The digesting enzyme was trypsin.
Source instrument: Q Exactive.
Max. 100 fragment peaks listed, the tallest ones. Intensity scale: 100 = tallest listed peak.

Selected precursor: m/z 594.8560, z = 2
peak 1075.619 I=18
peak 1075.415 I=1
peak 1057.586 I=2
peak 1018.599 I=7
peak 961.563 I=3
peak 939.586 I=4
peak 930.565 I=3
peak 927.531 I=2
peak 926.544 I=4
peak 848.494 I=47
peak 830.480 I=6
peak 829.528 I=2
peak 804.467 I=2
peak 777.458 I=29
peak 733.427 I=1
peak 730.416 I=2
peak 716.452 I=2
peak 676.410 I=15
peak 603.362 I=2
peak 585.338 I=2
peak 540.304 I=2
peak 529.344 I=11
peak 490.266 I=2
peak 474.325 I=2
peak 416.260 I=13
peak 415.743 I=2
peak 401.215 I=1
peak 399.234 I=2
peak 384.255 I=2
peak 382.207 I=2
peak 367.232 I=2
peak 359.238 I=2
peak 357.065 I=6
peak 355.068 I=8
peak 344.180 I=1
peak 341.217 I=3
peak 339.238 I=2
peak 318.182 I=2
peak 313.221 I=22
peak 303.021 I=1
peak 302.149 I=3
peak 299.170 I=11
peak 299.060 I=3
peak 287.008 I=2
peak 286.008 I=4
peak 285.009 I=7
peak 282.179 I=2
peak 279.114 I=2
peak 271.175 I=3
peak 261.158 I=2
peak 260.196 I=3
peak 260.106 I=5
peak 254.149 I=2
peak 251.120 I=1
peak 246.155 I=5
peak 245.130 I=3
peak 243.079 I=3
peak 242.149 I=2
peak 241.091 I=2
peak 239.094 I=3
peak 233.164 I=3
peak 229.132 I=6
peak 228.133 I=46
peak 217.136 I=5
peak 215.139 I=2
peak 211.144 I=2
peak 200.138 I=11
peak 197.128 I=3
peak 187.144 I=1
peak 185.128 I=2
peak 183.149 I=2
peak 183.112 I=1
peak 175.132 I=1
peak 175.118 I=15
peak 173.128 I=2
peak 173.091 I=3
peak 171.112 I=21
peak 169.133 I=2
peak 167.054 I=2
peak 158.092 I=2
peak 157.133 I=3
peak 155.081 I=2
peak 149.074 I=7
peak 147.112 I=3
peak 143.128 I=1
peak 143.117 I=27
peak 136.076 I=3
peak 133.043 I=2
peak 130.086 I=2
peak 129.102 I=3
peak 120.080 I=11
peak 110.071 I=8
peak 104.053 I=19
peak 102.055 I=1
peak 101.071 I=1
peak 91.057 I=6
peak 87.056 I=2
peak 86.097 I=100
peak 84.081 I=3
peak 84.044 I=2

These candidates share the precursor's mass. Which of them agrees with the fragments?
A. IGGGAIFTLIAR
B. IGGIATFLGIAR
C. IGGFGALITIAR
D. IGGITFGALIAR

B fits best. Matched b and y fragment ions: 8 for A, 14 for B, 8 for C and 10 for D.

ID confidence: confident, 99%
Peak annotations: 175.118 y1+, 246.155 y2+, 359.238 y3+, 416.260 y4+, 529.344 y5+, 676.410 y6+, 777.458 y7+, 848.494 y8+, 1018.599 y10+, 1075.619 y11+, 171.112 b2+, 228.133 b3+, 341.217 b4+, 830.480 b9+, 158.092 y1-NH3+, 399.234 y4-NH3+, 415.743 y8-H2O++, 143.117 a2+, 200.138 a3+, 313.221 a4+, 155.081 int AT-H2O, 157.133 int IA-CO, 173.091 int AT, 185.128 int IA, 233.164 int FL-CO, 242.149 int GIA, 261.158 int FL, 299.170 int GGIA, 318.182 int FLG, 86.097 L/I immonium, 120.080 F immonium